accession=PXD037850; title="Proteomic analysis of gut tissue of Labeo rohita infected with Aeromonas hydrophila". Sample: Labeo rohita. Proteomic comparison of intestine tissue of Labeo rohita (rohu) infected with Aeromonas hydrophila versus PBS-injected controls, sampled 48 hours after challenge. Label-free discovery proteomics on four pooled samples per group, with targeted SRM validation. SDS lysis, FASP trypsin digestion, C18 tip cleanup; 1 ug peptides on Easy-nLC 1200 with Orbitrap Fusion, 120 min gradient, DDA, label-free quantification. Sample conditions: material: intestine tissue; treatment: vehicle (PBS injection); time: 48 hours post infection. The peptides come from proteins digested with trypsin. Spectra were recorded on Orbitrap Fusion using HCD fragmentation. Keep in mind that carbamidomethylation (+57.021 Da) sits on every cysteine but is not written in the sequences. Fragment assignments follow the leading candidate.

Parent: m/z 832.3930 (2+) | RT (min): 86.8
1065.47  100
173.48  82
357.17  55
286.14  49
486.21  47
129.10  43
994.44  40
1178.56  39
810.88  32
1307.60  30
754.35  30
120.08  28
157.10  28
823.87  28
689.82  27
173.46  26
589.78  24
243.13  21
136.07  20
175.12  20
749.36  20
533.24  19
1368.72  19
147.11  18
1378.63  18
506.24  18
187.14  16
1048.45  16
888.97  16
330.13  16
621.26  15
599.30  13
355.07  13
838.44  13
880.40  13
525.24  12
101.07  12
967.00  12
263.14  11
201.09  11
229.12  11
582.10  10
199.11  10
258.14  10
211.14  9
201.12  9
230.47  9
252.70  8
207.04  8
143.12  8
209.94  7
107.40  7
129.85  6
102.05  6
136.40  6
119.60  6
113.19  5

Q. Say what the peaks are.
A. y9 at 1065.47, b3 at 357.17, b2 at 286.14, b4 at 486.21, a1 at 129.10, y8 at 994.44, y10 at 1178.56, y11 at 1307.60, y13²⁺ at 754.35, b1 at 157.10, precursor-NH3²⁺ at 823.87, y12²⁺ at 689.82, y10²⁺ at 589.78, internal-EI at 243.13, y1 at 175.12, y6 at 749.36, y9²⁺ at 533.24, y12 at 1378.63, y4 at 506.24, y9-NH3 at 1048.45, internal-EAE at 330.13, y5 at 621.26, b5 at 599.30, y7 at 880.40, internal-EA at 201.09, a2 at 258.14, immonium E at 102.05

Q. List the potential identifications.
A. [+43.0058]-LEAEIANMKDEMAR
Match confidence: 90%

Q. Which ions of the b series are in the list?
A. b1, b2, b3, b4 and b5.

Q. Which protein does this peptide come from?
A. Desmin (H4Q32_011882, A0ABQ8MKH9), residues 371 to 384; the same sequence is also encoded elsewhere (other genes: 1).

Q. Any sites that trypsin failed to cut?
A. 1 missed, following K9.

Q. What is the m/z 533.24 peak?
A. m/z 533.24 is due to y9²⁺, that is, the last 9 residues (ANMKDEMAR), charge 2+.